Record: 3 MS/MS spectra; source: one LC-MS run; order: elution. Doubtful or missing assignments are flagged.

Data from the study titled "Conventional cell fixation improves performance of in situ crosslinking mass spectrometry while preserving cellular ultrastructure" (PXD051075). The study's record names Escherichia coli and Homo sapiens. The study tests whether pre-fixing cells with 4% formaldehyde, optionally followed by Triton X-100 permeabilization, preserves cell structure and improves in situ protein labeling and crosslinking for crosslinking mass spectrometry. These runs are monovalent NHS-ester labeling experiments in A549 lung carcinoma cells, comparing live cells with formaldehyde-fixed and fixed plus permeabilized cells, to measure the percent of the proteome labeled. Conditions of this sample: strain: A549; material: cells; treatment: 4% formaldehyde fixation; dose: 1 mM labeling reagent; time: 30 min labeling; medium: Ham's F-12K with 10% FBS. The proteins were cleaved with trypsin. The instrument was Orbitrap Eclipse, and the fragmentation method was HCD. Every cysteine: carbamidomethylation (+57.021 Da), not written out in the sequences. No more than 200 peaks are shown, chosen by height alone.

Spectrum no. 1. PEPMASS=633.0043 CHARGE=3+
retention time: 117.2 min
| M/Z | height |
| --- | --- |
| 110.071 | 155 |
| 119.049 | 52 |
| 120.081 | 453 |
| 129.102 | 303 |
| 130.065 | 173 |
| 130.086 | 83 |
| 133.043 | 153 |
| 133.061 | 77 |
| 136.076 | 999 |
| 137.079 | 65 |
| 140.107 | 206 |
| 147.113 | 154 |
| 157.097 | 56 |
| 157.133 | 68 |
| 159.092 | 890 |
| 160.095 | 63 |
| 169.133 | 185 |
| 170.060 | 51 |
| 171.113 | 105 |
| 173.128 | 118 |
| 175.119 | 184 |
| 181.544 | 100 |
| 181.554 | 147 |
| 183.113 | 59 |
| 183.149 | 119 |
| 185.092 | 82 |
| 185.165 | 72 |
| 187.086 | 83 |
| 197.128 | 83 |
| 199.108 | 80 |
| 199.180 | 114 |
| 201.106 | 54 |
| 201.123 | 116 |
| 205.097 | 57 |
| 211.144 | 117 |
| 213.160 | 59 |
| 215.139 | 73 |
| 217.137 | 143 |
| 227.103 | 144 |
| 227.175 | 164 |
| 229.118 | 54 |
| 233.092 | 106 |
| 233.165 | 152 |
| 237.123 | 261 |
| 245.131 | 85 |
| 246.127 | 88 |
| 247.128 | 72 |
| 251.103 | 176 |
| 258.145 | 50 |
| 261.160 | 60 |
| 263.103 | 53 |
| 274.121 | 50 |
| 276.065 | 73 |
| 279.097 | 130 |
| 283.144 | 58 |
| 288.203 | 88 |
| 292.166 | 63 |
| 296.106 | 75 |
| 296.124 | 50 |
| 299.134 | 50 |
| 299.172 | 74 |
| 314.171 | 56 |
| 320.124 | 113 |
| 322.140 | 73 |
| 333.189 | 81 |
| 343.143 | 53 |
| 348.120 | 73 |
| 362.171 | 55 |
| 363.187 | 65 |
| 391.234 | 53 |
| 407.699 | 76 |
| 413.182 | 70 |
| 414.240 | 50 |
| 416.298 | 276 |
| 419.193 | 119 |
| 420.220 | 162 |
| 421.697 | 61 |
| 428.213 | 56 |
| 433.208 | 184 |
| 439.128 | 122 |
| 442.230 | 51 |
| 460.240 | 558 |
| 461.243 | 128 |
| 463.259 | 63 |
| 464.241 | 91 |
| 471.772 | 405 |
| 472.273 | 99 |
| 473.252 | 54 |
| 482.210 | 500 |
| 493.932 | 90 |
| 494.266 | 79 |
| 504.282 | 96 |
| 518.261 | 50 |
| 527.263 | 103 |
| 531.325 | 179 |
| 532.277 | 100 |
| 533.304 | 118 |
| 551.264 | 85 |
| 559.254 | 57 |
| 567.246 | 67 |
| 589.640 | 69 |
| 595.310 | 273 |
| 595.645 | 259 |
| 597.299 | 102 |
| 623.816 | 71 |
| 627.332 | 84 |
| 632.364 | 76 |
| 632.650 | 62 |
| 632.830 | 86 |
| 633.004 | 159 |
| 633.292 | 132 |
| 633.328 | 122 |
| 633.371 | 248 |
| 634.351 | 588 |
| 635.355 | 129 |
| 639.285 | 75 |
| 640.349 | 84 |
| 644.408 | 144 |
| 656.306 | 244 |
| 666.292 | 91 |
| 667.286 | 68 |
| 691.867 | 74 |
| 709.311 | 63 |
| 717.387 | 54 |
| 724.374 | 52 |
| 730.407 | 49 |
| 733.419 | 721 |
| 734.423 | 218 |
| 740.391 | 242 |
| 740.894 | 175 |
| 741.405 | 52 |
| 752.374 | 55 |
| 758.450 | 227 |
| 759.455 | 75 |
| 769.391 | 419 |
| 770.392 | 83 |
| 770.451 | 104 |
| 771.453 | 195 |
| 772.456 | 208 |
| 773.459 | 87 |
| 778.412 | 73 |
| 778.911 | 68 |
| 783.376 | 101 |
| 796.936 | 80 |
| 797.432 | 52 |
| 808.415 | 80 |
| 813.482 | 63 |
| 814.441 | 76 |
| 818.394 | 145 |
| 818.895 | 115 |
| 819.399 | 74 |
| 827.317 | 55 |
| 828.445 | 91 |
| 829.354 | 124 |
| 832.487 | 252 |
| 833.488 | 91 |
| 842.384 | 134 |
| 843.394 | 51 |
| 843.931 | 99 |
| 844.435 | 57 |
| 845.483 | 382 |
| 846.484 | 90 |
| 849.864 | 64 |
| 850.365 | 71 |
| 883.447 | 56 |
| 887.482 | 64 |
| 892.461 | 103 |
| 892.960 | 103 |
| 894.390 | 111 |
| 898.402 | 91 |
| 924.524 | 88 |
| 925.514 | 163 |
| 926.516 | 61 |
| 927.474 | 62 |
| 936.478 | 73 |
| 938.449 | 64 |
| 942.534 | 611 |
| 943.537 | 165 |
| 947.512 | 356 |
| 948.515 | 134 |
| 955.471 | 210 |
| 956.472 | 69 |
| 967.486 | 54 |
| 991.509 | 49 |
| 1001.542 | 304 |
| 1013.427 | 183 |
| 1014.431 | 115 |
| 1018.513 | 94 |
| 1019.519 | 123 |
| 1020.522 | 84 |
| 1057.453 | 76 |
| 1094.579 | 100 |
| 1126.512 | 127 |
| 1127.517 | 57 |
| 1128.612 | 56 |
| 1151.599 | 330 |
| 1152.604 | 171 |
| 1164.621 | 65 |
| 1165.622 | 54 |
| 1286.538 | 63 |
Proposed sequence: LPMNK(+56.03)EWPSNLDLRK
Conf.: 60%
Annotated peaks: 147.113 y(1); 416.298 y(3); 531.325 y(4); 644.408 y(5); 758.450 y(6); 845.483 y(7); 942.534 y(8); 471.772 y(8)++; 1128.612 y(9); 778.412 y(12)++; 843.931 y(13)++; 892.461 y(14)++; 595.310 y(14)+++; 211.144 b(2); 640.349 b(5); 769.391 b(6); 955.471 b(7); 129.102 y(1)-H2O; 130.086 y(1)-NH3; 414.240 y(7)-H2O++; 924.524 y(8)-H2O; 925.514 y(8)-NH3; 463.259 y(8)-NH3++; 938.449 b(7)-NH3; 183.149 a(2); 927.474 a(7); 627.332 precursor-NH3+++; 633.004 precursor+++; 299.134 int. PSN; 343.143 int. PMN; 413.182 int. EWP; 428.213 int. NK(+56.03)E; 527.263 int. PMNK(+56.03); 559.254 int. MNK(+56.03)E; 597.299 int. K(+56.03)EWP; 656.306 int. PMNK(+56.03)E; 842.384 int. PMNK(+56.03)EW; 159.092 imm. W; 160.095 imm. W iso1; 472.273 y(8)++ iso1; 595.645 y(14)+++ iso1; 759.455 y(6) iso1; 770.392 b(6) iso1; 778.911 y(12)++ iso1; 843.394 int. PMNK(+56.03)EW iso1; 844.435 y(13)++ iso1; 846.484 y(7) iso1; 892.960 y(14)++ iso1; 926.516 y(8)-NH3 iso1; 943.537 y(8) iso1; 956.472 b(7) iso1

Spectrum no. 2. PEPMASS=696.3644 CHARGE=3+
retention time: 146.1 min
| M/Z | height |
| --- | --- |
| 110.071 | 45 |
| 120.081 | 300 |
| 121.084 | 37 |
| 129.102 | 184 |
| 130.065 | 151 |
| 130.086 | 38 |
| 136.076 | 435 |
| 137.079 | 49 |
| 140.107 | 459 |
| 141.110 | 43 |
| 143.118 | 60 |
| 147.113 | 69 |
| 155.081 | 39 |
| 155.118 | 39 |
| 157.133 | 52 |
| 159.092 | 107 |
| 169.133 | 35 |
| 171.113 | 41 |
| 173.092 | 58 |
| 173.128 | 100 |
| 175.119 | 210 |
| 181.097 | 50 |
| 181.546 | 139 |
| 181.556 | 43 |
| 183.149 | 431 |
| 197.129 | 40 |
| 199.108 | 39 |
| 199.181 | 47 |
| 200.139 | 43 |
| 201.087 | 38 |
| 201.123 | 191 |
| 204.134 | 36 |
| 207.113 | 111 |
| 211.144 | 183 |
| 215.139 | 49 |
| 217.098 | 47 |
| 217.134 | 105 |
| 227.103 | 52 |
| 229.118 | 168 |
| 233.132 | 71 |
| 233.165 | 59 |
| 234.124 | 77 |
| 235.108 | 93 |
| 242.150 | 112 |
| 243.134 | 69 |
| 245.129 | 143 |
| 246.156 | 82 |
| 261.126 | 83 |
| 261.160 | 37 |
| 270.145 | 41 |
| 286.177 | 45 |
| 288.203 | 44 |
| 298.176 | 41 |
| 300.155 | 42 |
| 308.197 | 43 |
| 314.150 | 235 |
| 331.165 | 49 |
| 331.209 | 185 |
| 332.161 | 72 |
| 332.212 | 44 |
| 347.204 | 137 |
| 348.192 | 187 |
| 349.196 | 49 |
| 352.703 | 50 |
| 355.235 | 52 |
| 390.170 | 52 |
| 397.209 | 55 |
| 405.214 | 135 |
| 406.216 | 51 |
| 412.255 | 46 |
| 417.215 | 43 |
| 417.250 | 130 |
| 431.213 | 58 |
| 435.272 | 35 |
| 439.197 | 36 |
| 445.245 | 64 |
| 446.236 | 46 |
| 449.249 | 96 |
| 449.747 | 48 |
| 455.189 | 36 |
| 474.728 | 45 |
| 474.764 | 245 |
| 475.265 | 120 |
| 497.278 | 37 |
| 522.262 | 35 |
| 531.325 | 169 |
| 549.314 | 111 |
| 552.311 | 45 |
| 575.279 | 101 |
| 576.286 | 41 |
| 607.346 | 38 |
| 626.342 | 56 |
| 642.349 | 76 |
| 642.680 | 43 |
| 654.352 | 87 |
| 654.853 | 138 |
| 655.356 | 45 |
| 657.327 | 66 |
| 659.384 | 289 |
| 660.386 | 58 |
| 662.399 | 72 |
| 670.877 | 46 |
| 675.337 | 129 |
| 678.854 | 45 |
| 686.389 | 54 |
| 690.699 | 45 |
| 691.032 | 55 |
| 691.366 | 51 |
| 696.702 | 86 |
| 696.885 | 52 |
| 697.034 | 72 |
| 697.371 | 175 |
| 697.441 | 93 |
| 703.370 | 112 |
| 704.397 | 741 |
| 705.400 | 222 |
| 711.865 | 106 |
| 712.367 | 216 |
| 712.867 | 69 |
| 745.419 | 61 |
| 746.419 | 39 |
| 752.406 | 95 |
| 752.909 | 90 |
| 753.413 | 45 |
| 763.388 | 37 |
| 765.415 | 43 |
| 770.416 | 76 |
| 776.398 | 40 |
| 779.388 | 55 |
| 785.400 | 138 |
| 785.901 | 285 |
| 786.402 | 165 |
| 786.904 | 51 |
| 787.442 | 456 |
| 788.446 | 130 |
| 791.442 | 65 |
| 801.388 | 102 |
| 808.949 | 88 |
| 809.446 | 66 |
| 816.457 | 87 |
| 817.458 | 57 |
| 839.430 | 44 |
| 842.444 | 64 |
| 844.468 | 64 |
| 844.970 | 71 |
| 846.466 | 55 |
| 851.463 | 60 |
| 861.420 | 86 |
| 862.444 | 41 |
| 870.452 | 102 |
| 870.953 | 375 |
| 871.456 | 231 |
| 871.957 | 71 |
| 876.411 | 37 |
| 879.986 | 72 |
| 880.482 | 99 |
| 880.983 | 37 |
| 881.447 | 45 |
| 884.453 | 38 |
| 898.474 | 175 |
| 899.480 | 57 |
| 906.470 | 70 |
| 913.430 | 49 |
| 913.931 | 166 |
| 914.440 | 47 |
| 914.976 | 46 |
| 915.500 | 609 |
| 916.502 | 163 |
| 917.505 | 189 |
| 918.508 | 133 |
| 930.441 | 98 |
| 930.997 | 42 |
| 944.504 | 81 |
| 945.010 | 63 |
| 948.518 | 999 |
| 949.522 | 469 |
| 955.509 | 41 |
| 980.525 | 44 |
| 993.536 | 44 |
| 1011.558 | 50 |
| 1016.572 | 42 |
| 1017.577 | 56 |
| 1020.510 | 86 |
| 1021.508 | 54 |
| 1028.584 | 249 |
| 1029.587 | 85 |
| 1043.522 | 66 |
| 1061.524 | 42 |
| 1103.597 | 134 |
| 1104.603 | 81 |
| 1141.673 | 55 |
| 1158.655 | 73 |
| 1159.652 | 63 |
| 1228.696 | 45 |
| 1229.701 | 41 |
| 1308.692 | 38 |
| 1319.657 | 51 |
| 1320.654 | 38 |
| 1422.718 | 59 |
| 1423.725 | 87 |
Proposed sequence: YK(+56.03)GIFN(+0.98)GFSVTLKEDGVR
Conf.: 40%
Annotated peaks: 175.119 y(1); 331.209 y(3); 446.236 y(4); 575.279 y(5); 703.370 y(6); 816.457 y(7); 917.505 y(8); 1016.572 y(9); 1103.597 y(10); 552.311 y(10)++; 654.352 y(12)++; 1422.718 y(13); 711.865 y(13)++; 785.400 y(14)++; 870.452 y(16)++; 348.192 b(2); 405.214 b(3); 776.398 y(14)-H2O++; 331.165 b(2)-NH3; 120.081 imm. F; 136.076 imm. Y; 121.084 imm. F iso1; 137.079 imm. Y iso1; 332.212 y(3) iso1; 349.196 b(2) iso1; 406.216 b(3) iso1; 576.286 y(5) iso1; 654.853 y(12)++ iso1; 655.356 y(12)++ iso2; 817.458 y(7) iso1; 918.508 y(8) iso1; 1104.603 y(10) iso1; 1423.725 y(13) iso1

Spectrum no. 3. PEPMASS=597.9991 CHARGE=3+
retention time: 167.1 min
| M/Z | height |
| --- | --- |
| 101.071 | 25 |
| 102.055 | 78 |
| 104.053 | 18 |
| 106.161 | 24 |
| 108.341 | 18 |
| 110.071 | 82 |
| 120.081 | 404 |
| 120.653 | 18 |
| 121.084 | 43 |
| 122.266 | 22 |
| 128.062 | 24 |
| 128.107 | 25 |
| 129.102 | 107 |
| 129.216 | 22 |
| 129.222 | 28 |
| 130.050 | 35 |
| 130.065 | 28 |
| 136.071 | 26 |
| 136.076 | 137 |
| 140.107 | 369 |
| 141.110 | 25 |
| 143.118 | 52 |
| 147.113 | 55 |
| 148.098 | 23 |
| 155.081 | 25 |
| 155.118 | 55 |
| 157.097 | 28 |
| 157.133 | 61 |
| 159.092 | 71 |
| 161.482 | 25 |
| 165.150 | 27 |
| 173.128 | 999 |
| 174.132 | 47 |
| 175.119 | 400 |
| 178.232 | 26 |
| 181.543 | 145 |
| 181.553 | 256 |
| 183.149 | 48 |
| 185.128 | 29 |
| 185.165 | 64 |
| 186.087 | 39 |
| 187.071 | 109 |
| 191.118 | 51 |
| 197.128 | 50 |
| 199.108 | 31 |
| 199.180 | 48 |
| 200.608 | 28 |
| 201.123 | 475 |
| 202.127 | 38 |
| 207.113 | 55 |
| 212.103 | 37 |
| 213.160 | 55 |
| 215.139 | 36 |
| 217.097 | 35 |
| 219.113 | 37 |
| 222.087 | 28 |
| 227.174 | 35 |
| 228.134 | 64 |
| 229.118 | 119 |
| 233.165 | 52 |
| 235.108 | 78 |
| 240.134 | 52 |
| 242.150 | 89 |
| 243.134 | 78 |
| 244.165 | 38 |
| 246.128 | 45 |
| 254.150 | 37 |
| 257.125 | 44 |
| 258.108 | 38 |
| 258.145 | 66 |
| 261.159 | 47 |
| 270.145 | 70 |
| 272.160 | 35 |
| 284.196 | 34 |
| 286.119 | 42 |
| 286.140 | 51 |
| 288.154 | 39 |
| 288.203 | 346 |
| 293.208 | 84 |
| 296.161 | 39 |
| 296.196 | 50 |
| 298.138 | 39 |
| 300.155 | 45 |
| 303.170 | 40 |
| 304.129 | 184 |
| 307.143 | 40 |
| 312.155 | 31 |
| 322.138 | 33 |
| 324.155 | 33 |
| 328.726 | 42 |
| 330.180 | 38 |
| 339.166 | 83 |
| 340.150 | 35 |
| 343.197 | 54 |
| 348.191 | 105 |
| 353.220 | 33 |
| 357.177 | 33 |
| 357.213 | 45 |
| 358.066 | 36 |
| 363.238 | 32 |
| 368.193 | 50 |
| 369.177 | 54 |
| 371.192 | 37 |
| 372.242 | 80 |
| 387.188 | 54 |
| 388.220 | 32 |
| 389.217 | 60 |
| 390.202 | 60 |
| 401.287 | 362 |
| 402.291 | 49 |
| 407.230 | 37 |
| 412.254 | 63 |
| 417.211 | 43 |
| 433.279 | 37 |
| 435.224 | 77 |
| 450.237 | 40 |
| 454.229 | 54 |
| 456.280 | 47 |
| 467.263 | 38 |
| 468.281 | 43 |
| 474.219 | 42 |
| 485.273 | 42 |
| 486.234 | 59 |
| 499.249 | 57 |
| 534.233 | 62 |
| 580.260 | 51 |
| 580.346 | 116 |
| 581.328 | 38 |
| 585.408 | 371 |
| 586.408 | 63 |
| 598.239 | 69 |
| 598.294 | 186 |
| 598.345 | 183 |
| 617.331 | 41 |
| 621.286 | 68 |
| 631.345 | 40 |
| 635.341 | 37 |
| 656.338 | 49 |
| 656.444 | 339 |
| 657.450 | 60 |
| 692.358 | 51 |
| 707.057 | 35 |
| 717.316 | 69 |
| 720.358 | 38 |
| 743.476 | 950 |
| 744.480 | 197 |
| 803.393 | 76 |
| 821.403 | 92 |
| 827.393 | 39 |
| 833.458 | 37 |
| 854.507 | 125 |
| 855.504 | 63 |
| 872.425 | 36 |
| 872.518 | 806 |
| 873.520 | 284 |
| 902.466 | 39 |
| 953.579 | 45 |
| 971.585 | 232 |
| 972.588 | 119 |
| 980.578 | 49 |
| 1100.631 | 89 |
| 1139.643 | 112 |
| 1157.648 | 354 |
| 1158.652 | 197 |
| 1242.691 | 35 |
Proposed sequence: SLFSSIGEVESAK(+56.03)LIR
Conf.: 90%
Annotated peaks: 175.119 y(1); 288.203 y(2); 401.287 y(3); 585.408 y(4); 293.208 y(4)++; 656.444 y(5); 328.726 y(5)++; 743.476 y(6); 372.242 y(6)++; 872.518 y(7); 971.585 y(8); 1100.631 y(9); 1157.648 y(10); 201.123 b(2); 348.191 b(3); 435.224 b(4); 635.341 b(6); 692.358 b(7); 821.403 b(8); 363.238 y(6)-H2O++; 854.507 y(7)-H2O; 953.579 y(8)-H2O; 1139.643 y(10)-H2O; 330.180 b(3)-H2O; 417.211 b(4)-H2O; 617.331 b(6)-H2O; 803.393 b(8)-H2O; 902.466 b(9)-H2O; 173.128 a(2); 407.230 a(4); 187.071 int. GE; 199.180 int. LI-CO; 207.113 int. FS-CO; 217.097 int. FS-H2O; 227.174 int. LI; 229.118 int. EV; 233.165 int. LF-CO; 235.108 int. FS; 240.134 int. SIG-H2O; 258.145 int. SIG; 261.159 int. LF; 270.145 int. SSI-H2O; 286.140 int. GEV; 288.154 int. SSI; 300.155 int. IGE; 304.129 int. FSS-H2O; 322.138 int. FSS; 343.197 int. SAK(+56.03); 387.188 int. SIGE; 456.280 int. SAK(+56.03)L; 102.055 imm. E; 120.081 imm. F; 121.084 imm. F iso1; 174.132 a(2) iso1; 202.127 b(2) iso1; 402.291 y(3) iso1; 586.408 y(4) iso1; 657.450 y(5) iso1; 744.480 y(6) iso1; 855.504 y(7)-H2O iso1; 873.520 y(7) iso1; 972.588 y(8) iso1; 1158.652 y(10) iso1